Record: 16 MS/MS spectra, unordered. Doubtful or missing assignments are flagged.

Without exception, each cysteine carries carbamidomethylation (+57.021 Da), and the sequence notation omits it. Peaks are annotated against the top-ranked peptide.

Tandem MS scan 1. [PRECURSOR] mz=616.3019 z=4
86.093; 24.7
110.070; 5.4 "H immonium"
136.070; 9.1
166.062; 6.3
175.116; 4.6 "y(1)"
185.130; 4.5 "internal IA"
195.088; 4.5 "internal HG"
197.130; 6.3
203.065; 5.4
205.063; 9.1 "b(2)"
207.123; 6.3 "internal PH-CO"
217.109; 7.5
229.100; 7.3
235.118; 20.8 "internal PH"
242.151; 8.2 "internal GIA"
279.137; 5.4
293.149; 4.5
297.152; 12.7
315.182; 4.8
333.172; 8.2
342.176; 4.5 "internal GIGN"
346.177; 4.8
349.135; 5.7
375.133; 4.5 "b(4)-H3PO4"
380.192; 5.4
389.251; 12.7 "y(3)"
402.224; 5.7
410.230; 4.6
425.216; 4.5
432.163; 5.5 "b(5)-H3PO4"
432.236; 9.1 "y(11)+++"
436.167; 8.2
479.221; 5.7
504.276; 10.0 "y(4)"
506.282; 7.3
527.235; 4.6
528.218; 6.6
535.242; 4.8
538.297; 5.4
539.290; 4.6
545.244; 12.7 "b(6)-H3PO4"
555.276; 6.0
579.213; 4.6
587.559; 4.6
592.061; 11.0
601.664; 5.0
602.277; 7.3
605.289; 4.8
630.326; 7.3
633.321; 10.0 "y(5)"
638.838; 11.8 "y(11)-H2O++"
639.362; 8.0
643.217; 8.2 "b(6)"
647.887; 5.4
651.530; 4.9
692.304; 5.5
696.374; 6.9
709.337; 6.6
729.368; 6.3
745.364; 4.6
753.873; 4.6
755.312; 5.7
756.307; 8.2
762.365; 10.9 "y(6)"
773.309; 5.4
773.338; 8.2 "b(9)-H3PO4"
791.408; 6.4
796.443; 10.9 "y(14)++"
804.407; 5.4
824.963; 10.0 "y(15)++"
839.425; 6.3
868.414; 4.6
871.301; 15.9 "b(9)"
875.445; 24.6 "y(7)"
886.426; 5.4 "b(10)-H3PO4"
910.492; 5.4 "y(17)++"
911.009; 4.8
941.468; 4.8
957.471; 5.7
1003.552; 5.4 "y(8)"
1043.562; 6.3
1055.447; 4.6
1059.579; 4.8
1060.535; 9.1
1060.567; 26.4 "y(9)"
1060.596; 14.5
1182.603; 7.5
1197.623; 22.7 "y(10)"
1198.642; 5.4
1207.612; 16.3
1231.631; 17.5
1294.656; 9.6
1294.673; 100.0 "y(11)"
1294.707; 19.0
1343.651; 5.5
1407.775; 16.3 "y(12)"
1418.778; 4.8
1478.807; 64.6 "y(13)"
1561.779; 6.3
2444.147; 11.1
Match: M[+15.9949]GS[+79.9663]TGIGNGIAIPHGKLEEDTLR (likely, 65%); M[+15.9949]GST[+79.9663]GIGNGIAIPHGKLEEDTLR (long shot, 30%)
The peaks do not settle the modification site.
From protein: Nitrogen regulatory protein (ptsN, P69829)
Residues: 60-82

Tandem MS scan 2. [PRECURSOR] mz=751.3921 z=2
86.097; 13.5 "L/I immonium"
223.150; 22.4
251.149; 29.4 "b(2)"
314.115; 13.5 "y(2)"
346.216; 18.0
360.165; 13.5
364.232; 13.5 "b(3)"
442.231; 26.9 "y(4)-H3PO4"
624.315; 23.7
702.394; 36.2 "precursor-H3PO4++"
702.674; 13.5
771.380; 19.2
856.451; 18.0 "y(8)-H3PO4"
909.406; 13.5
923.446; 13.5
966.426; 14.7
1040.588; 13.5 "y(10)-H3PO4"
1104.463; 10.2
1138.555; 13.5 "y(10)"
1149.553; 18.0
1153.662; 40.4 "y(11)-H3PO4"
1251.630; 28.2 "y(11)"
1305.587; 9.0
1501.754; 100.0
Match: HILIAVDLSPES[+79.9663]K (very likely, 85%); something else (long shot, 15%)
Calculated monoisotopic mass: 1500.7589 Da
From protein: Universal stress protein A (uspA, P0AED2)
Residues: 5-17

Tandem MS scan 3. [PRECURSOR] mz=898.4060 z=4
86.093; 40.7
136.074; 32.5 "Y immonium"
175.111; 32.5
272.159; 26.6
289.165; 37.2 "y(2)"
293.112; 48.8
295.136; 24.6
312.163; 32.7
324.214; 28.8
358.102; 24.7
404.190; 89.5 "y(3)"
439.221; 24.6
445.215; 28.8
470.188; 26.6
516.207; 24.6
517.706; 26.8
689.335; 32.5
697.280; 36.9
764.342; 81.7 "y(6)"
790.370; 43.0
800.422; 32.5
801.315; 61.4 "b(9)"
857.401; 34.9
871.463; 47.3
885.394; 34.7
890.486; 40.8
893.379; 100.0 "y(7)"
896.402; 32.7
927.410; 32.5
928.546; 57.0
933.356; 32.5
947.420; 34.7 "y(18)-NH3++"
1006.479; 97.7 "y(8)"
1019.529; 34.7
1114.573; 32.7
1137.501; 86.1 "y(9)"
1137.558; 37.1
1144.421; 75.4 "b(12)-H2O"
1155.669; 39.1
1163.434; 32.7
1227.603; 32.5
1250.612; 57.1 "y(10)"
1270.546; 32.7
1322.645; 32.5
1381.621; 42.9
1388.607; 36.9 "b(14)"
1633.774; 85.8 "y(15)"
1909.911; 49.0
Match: GVGGDDDANMETIIYEGYGPGGTAIMIECLSDNR (very likely, 90%)
Calculated monoisotopic mass: 3589.5647 Da
From protein: Probable transcriptional regulatory protein YebC (yebC, P67176)
Residues: 73-106

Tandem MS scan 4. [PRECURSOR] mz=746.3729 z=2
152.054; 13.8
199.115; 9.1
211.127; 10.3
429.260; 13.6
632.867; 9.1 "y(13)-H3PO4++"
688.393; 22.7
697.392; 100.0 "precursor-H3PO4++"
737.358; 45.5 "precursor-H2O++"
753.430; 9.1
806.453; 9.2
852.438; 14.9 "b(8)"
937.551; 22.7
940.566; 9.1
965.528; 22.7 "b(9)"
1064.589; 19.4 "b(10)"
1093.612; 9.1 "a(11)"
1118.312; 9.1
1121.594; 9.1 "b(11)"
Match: EPARPMVAIVGGS[+79.9663]K (very likely, 90%)
Calculated monoisotopic mass: 1490.7317 Da
From protein: Phosphoglycerate kinase (pgk, Q8XD03)
Residues: 180-193

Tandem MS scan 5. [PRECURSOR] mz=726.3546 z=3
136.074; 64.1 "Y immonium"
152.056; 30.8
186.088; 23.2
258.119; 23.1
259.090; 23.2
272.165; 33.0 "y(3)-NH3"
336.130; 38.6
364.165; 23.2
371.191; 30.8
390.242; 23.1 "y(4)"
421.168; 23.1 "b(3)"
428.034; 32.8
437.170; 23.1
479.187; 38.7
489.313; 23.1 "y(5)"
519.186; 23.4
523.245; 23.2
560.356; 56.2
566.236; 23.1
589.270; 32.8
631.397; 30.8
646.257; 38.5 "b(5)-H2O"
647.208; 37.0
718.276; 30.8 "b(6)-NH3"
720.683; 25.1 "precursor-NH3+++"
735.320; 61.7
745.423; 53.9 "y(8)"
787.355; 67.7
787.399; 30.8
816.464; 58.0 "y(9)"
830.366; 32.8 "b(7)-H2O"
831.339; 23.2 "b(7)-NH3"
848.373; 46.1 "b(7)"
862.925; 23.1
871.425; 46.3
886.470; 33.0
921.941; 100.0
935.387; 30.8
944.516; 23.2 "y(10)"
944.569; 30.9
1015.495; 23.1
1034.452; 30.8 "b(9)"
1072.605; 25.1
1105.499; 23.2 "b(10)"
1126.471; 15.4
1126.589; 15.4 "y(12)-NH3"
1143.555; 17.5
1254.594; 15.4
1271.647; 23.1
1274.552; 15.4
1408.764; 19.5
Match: QEYDQALADAQQANAAVTAAK (very likely, 90%)
Calculated monoisotopic mass: 2176.0396 Da
From protein: Multidrug efflux pump subunit AcrA (acrA, P0AE07)
Residues: 141-161

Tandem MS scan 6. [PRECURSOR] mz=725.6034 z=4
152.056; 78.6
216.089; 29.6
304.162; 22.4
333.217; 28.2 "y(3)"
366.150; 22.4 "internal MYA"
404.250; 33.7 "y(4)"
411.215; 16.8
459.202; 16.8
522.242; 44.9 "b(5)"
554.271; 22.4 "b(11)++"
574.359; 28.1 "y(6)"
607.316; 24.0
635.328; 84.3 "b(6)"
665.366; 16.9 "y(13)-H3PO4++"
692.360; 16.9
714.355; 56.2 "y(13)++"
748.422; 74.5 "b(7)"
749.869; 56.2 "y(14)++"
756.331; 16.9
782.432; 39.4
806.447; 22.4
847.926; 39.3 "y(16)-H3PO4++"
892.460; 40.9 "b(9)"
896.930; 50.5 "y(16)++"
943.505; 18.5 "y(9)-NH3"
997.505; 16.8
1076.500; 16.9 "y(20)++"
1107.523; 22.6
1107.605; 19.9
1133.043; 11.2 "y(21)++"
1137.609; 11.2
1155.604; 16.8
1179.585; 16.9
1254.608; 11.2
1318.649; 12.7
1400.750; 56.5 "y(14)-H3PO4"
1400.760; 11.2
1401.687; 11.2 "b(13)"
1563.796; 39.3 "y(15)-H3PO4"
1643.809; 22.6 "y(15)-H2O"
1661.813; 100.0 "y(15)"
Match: AANHQIIGSSQMYATAQS[+79.9663]RETGIASVK (toss-up, 50%); AANHQIIGSSQMYATAQSRET[+79.9663]GIASVK (long shot, 25%); AANHQIIGSSQMYAT[+79.9663]AQSRETGIASVK (long shot, 15%)
The peaks do not settle the modification site.
From protein: UPF0339 protein YegP (yegP, Q8X7I0)
Residues: 72-98

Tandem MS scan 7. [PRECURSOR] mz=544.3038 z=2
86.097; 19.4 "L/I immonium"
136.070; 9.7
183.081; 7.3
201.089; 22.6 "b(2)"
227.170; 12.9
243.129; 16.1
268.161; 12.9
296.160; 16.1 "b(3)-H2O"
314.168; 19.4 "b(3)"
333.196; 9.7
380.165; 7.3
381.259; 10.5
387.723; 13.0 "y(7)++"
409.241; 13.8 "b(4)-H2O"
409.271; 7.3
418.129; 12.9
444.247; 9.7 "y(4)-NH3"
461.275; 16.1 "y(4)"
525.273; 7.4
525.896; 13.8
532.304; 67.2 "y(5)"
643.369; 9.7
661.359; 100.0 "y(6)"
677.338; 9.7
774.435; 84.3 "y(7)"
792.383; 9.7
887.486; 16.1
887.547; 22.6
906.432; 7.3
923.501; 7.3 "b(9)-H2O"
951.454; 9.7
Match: EAILEAQSVK (near certain, 99%)
Calculated monoisotopic mass: 1086.5921 Da
From protein: Transketolase 2 (tktB, P33570)
Residues: 225-234

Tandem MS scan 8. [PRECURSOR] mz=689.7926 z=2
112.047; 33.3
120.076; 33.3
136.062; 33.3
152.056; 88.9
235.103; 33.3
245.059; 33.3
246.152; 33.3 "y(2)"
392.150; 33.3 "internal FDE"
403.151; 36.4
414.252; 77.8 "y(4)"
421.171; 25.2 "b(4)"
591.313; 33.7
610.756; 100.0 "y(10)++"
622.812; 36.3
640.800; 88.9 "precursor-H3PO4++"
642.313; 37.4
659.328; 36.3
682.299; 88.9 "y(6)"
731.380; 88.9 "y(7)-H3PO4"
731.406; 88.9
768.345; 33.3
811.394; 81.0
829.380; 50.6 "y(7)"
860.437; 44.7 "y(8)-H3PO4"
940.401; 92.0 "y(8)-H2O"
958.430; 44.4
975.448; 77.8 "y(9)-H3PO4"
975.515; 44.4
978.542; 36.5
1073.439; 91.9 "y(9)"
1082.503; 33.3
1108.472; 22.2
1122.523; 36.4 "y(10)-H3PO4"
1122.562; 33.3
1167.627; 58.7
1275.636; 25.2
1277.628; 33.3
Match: SAFDEFST[+79.9663]PAAR (likely, 75%); SAFDEFS[+79.9663]TPAAR (long shot, 25%)
The peaks do not settle the modification site.
From protein: Glutaredoxin 2 (grxB, P0AC61)
Residues: 108-119

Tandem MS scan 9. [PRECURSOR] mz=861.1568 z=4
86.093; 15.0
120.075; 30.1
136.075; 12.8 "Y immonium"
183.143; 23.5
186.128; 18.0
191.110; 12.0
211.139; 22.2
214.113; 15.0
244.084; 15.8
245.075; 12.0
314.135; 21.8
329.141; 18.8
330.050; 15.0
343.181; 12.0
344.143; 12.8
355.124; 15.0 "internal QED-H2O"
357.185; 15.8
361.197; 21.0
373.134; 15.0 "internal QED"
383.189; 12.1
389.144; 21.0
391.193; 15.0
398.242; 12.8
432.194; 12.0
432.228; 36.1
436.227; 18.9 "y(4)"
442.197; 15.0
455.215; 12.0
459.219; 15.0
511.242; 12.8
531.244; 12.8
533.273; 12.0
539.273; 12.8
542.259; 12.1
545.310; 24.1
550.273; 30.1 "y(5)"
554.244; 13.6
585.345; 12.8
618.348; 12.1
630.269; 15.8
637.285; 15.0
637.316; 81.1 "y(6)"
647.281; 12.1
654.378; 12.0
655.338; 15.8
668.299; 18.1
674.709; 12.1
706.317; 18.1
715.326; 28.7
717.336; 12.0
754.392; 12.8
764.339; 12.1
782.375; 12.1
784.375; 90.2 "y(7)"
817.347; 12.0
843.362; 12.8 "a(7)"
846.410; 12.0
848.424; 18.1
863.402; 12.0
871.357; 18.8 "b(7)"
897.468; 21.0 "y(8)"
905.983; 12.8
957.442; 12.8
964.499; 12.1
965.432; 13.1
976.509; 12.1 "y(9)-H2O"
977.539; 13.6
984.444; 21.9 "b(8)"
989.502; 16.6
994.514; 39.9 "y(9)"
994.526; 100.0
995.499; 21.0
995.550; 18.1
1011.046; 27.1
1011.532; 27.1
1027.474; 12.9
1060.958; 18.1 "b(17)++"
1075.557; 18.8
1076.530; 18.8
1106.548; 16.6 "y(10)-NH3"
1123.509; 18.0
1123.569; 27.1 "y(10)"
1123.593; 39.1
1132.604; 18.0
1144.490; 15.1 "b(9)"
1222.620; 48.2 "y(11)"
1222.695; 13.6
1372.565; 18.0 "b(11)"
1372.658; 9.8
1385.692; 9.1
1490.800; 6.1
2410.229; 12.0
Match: M[+15.9949]KYDTSELCDIYQEDVNVVEPLFSNFGGR (very likely, 90%)
Calculated monoisotopic mass: 3440.5541 Da
From protein: Regulator of ribonuclease activity A (rraA, P0A8R2)
Residues: 1-29

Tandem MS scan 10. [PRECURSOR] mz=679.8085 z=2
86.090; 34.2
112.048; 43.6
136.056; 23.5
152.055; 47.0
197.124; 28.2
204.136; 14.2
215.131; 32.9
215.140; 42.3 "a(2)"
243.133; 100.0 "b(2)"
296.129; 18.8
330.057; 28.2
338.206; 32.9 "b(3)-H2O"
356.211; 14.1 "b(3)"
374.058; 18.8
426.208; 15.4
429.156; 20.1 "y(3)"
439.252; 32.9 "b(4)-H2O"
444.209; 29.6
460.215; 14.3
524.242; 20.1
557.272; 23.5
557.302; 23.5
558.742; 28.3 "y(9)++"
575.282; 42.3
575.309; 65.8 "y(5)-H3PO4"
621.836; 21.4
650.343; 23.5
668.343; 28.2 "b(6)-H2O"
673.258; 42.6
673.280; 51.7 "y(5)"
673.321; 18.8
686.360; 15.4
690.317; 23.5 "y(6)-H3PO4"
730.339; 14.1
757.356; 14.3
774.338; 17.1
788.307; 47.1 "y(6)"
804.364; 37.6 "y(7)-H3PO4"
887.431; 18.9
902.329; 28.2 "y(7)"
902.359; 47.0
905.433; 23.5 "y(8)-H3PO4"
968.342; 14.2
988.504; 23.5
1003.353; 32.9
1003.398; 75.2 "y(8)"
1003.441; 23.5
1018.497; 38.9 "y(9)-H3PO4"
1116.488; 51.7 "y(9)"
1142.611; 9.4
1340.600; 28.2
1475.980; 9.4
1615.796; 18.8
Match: ELLTNDPFSS[+79.9663]R (likely, 70%); ELLTNDPFS[+79.9663]SR (long shot, 30%)
The peaks do not settle the modification site.
From protein: Uncharacterized lipoprotein YbjP (ybjP, P75818)
Residues: 86-96

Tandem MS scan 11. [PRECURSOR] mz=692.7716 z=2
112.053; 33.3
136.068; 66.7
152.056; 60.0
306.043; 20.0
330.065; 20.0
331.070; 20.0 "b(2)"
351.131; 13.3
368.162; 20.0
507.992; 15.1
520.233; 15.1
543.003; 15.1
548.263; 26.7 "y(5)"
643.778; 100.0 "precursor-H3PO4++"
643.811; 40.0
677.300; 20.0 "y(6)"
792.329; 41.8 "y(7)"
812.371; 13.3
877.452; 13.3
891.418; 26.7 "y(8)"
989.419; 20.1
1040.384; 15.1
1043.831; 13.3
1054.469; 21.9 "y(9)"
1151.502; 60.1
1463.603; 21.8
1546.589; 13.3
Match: YS[+79.9663]YVDENGETK (toss-up, 50%); Y[+79.9663]SYVDENGETK (toss-up, 45%)
The peaks do not settle the modification site.
From protein: DNA-binding protein H-NS (hns, P0ACG0)
Residues: 97-107

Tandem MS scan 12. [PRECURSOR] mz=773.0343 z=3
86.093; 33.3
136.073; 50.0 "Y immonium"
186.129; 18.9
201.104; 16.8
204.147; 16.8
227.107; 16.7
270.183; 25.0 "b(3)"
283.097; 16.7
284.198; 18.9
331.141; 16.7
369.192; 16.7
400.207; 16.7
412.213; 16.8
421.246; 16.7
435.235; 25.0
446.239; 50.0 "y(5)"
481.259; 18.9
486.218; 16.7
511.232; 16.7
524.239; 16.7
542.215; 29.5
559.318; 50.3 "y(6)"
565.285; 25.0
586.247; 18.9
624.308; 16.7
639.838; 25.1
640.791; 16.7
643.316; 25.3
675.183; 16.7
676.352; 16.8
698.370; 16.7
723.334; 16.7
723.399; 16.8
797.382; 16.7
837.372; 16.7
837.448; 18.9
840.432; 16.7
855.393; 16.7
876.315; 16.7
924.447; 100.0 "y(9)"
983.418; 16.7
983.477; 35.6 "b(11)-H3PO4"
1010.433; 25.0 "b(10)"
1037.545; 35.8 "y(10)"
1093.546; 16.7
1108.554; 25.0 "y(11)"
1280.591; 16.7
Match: VIGTATS[+79.9663]ENGAQAISDYLGANGK (toss-up, 40%); VIGTAT[+79.9663]SENGAQAISDYLGANGK (long shot, 30%); VIGT[+79.9663]ATSENGAQAISDYLGANGK (long shot, 20%)
The peaks do not settle the modification site.
From protein: 3-oxoacyl-[acyl-carrier-protein] reductase FabG (fabG, P0AEK2)
Residues: 32-54

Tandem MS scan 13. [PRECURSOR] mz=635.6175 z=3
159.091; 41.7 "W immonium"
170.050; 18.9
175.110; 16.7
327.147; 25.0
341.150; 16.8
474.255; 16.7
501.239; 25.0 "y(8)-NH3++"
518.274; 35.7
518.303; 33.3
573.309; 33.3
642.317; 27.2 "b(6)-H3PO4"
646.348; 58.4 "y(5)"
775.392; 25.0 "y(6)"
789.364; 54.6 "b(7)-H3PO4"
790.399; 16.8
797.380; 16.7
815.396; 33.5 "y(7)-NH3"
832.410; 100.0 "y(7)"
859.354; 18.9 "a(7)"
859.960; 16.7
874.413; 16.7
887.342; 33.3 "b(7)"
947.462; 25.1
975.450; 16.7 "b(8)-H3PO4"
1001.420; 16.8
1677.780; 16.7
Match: T[+79.9663]DKDSLFWGEQTIER (toss-up, 50%); TDKDS[+79.9663]LFWGEQTIER (toss-up, 40%)
The peaks do not settle the modification site.
From protein: Uncharacterized protein YccJ (yccJ, P0AB16)
Residues: 58-72

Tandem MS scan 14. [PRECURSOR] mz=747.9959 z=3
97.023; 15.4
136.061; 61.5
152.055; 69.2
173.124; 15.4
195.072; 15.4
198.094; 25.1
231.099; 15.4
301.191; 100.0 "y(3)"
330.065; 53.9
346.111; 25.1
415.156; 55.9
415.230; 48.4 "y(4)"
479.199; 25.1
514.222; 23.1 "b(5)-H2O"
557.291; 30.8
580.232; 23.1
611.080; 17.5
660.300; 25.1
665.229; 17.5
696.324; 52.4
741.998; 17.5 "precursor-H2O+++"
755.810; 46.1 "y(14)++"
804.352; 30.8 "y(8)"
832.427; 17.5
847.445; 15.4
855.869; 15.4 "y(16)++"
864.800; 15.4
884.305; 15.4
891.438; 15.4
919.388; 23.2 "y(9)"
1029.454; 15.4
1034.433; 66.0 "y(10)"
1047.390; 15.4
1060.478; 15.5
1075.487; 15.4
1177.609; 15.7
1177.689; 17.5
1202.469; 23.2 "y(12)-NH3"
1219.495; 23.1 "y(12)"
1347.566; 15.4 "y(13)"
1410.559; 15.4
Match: SDETVSLYQNADDCSAANPGK (very likely, 90%)
Calculated monoisotopic mass: 2240.9492 Da
From protein: UPF0441 protein YgiB (ygiB, Q8XBP4)
Residues: 40-60

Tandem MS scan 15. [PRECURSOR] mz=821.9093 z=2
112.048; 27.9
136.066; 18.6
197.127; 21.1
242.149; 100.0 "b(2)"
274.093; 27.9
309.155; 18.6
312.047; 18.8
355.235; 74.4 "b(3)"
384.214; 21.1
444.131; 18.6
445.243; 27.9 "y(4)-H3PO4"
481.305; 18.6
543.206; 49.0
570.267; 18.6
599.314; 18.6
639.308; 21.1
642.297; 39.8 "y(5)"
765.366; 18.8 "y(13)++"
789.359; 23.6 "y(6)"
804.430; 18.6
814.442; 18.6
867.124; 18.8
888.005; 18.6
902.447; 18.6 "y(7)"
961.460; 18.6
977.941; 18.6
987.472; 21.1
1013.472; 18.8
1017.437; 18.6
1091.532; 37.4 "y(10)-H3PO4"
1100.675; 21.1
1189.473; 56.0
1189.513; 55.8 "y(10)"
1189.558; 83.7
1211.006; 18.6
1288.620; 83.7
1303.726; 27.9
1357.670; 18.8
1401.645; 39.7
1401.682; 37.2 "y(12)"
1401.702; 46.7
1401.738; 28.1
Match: IQLVGDDLFVTNT[+79.9663]K (very likely, 85%); IQLVGDDLFVT[+79.9663]NTK (long shot, 15%)
The peaks do not settle the modification site.
Calculated monoisotopic mass: 1641.8015 Da
From protein: Enolase (eno, P0A6Q1)
Residues: 312-325

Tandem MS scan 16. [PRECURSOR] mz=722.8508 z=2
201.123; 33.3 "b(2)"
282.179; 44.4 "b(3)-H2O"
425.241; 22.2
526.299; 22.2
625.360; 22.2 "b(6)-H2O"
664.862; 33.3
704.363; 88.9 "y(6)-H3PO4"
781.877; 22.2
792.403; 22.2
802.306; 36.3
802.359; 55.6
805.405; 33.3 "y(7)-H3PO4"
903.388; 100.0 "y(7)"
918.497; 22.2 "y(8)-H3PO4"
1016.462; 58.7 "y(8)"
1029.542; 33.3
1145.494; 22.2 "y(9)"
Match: VTVELTPYDLS[+79.9663]K (very likely, 85%); something else (long shot, 15%)
Calculated monoisotopic mass: 1443.6898 Da
From protein: Translation initiation factor IF-1 (infA, P69224)
Residues: 53-64

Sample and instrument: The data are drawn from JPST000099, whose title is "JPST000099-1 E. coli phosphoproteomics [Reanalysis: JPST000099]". Organism(s): Escherichia coli. For digestion, trypsin was used. MS/MS acquired on TripleTOF 5600.